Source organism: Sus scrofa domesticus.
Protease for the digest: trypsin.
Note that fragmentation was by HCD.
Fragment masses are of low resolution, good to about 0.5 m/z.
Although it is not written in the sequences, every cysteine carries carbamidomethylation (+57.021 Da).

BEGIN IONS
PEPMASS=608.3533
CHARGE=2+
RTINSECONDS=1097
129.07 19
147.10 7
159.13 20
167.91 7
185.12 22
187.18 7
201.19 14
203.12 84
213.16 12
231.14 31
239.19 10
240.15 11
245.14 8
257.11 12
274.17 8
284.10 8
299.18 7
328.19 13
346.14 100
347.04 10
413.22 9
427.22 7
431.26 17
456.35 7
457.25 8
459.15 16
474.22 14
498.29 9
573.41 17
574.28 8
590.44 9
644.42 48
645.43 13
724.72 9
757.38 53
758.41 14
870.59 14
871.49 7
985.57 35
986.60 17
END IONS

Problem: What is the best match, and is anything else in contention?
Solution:
* TEDIIAVQKAK (firm)

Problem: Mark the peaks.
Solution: y1 at 147.10 | y4 at 474.22 | y5 at 573.41 | y6 at 644.42 | y7 at 757.38 | y8 at 870.59 | y9 at 985.57 | b2 at 231.14 | b3 at 346.14 | b4 at 459.15 | y1-H2O at 129.07 | y2-NH3 at 201.19 | y4-H2O at 456.35 | y4-NH3 at 457.25 | b2-H2O at 213.16 | a2 at 203.12 | a4 at 431.26 | b3-H2O or y3-H2O at 328.19 | y5 isotope at 574.28 | y6 isotope at 645.43 | y7 isotope at 758.41 | y8 isotope at 871.49 | y9 isotope at 986.60

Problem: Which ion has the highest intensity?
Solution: m/z 346.14 is b3: the first 3 residues (TED), charge 1+.